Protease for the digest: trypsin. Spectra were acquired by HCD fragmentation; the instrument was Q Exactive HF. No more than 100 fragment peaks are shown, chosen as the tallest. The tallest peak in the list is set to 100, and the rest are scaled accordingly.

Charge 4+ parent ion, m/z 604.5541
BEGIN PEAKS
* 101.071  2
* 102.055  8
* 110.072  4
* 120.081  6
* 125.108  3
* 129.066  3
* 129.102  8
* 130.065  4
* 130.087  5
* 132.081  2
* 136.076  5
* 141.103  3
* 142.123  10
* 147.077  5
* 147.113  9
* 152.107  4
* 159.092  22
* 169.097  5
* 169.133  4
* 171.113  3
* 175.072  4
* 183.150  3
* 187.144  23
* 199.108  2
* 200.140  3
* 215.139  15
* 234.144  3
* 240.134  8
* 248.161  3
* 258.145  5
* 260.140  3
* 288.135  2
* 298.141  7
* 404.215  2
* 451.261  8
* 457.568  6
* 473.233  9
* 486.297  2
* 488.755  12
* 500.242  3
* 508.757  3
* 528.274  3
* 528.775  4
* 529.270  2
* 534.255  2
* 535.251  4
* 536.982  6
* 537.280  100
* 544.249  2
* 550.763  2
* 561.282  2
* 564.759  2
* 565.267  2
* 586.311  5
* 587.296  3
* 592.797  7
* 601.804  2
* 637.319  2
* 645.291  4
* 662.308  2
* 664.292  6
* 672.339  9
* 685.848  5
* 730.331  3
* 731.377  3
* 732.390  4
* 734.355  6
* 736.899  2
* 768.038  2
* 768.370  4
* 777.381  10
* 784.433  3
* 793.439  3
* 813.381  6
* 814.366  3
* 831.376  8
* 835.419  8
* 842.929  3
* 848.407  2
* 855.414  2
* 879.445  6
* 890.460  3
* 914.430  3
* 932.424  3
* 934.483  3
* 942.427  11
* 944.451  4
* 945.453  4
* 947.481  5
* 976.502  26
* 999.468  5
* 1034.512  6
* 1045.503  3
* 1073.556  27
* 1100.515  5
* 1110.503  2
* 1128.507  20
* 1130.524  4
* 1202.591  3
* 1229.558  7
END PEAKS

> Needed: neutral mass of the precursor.
Mass (neutral) 2414.187 Da, computed as (m/z − 1.00728) × 4.

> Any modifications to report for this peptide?
No.

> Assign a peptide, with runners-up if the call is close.
LTWSQRGDTPAEPPFEGRGWK (confidence 0.99)

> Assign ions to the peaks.
147.113 → y1
732.390 → y6
879.445 → y7
976.502 → y8
488.755 → y8^2
1073.556 → y9
537.280 → y9^2
1202.591 → y10
601.804 → y10^2
637.319 → y11^2
685.848 → y12^2
457.568 → y12^3
672.339 → y18^3
734.355 → y19^3
768.038 → y20^3
215.139 → b2
944.451 → b8
1045.503 → b9
129.102 → y1-18
130.087 → y1-17
586.311 → y5-17
528.274 → y9-18^2
528.775 → y9-17^2
592.797 → y10-18^2
813.381 → y15-18^2
999.468 → y18-17^2
187.144 → a2
141.103 → internal PA-28
169.097 → internal PA
171.113 → internal TP-28
199.108 → internal TP
260.140 → internal TW-28
288.135 → internal TW
298.141 → internal PAE
587.296 → internal PFEGR
101.071 → immonium Q
102.055 → immonium E
120.081 → immonium F
159.092 → immonium W
768.370 → y20^3 13C
945.453 → b8 13C
Looks chimeric with: SSSGLLEWDSK [z=2] - b2 175.072, y2 234.144, y4 535.251, y5 664.292, y6 777.381, y7 890.460, y8 947.481, y9 1034.512